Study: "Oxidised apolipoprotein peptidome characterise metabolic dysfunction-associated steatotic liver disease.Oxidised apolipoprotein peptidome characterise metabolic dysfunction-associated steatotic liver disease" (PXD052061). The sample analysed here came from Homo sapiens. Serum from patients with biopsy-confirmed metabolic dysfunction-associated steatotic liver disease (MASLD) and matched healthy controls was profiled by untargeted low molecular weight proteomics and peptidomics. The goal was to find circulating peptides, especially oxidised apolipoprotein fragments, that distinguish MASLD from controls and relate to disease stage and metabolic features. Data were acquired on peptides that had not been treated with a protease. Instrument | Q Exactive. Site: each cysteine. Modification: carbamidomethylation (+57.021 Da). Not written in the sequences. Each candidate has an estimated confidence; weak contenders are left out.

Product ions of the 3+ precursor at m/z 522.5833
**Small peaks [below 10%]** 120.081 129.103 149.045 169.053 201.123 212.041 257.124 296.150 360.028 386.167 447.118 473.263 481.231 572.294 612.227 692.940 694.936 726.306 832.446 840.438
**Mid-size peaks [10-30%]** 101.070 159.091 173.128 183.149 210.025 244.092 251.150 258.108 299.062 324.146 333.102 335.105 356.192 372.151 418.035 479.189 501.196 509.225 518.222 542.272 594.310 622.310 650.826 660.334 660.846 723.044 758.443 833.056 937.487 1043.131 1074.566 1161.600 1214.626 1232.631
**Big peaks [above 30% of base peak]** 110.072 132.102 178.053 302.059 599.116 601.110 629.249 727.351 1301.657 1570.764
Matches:
1) NEQEQPLGQWHLS - almost certain
Formula: C68H100N20O23; Mass error: +0.7 ppm; Explained intensity: 26%; Cleavages seen: 8 of 12; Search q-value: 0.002; Order taken from the database: N1-E2, G8-Q9, H11-S13
Ions assigned: {"Q immonium": 101.070, "H immonium": 110.072, "W immonium": 159.091, "y2-18": 201.123, "b2": 244.092, "y3": 356.192, "b3": 372.151, "QEQ internal": 386.167, "b4": 501.196, "GQWH internal": 509.225, "y4": 542.272, "b5-17": 612.227, "b5": 629.249, "b6": 726.306, "y6": 727.351, "y7": 840.438, "y8": 937.487}